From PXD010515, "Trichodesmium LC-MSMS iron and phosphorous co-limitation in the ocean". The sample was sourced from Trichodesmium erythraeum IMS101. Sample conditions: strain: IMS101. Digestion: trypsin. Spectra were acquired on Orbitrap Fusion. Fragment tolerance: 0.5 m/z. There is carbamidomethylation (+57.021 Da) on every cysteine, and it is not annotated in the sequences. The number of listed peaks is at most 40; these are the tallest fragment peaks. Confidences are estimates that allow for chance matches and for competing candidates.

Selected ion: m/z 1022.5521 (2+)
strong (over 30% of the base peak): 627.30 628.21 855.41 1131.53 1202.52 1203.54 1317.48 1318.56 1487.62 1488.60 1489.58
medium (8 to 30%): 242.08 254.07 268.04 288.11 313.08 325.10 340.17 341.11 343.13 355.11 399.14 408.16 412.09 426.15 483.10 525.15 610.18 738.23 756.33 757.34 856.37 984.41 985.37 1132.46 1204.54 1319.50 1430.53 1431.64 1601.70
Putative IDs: {"ALSATLGLDAFEVEPLELR": 0.99}
Elemental formula: C92H150N22O30
Calculated monoisotopic mass: 2043.0888 Da
Precursor mass error: +0.4 ppm
Matched intensity: 77%
Protein: Phycobilisome linker polypeptide (Tery_0985, Q117F9)
Position in protein: 5-23
Order not fixed by the main ion series: A1-A4, T5-L6, P15-E17, L18-R19
Ions assigned: 254.07 [b3-H2O] | 288.11 [y2] | 325.10 [b4-H2O] | 343.13 [b4] | 399.14 [y3-H2O] | 426.15 [b5-H2O] | 610.18 [y5-NH3] | 627.30 [y5] | 628.21 [y5 isotope] | 738.23 [y6-H2O] | 756.33 [y6] | 757.34 [y6 isotope] | 855.41 [y7] | 856.37 [y7 isotope] | 984.41 [y8] | 1131.53 [y9] | 1132.46 [y9 isotope] | 1202.52 [y10] | 1203.54 [y10 isotope] | 1317.48 [y11] | 1318.56 [y11 isotope] | 1430.53 [y12] | 1487.62 [y13] | 1488.60 [y13 isotope]